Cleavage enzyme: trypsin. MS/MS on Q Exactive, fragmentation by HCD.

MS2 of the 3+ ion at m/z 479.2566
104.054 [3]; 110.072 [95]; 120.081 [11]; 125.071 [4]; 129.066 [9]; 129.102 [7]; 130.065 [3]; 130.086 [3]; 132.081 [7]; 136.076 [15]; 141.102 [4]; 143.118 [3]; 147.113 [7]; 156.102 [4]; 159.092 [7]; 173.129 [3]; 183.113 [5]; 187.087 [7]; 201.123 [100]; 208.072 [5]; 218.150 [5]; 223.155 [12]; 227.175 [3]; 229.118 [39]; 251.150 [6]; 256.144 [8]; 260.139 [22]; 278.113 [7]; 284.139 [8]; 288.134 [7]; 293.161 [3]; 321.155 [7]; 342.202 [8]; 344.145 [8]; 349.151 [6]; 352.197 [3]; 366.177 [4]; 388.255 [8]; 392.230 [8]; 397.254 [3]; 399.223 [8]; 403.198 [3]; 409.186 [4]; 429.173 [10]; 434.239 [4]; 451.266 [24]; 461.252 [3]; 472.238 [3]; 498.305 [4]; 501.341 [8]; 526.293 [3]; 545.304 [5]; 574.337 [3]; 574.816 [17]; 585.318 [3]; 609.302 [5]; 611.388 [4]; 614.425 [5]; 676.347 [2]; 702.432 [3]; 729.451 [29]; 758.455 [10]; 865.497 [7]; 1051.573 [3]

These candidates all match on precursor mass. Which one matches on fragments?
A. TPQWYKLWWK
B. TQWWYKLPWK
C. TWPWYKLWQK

Which one? C, TWPWYKLWQK.

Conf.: firm
Matched peaks: [(260.139, "a(2)"), (574.816, "y(8)(2+)"), (136.076, "immonium Y"), (288.134, "b(2)"), (129.102, "y(1)-H2O"), (147.113, "y(1)"), (865.497, "y(6)"), (159.092, "immonium W"), (130.086, "y(1)-NH3"), (461.252, "y(3)"), (1051.573, "y(7)"), (702.432, "y(5)"), (526.293, "y(7)(2+)"), (574.337, "y(4)")]